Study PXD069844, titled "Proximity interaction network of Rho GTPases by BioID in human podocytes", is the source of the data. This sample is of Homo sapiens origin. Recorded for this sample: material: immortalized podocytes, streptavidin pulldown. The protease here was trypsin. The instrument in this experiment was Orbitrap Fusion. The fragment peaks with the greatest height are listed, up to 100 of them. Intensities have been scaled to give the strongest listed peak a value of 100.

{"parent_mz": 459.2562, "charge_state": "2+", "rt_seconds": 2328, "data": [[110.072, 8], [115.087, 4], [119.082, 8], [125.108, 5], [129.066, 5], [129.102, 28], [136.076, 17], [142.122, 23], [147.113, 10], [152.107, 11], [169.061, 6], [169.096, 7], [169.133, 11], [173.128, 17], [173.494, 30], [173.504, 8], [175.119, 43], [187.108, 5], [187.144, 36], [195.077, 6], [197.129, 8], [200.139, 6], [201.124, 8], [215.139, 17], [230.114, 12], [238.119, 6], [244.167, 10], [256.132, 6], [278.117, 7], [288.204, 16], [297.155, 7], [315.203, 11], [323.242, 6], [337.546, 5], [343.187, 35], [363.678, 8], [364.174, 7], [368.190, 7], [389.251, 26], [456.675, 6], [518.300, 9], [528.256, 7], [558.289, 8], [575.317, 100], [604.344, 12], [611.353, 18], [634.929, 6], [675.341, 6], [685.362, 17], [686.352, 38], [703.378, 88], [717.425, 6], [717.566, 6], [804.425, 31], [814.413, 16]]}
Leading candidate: LTQGETLR
Confidence: 0.99
Lower-ranked matches: none
Cleavages seen: 7 of 7
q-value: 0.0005
Species: Homo sapiens
What each peak is:
175.119: y1+
187.144: a2+
197.129: b2-H2O+
215.139: b2+
230.114: internal TQ
288.204: y2+
315.203: a3+
343.187: y6-H2O++
389.251: y3+
518.300: y4+
558.289: y5-NH3+
575.317: y5+
685.362: y6-H2O+
686.352: y6-NH3+
703.378: y6+
804.425: y7+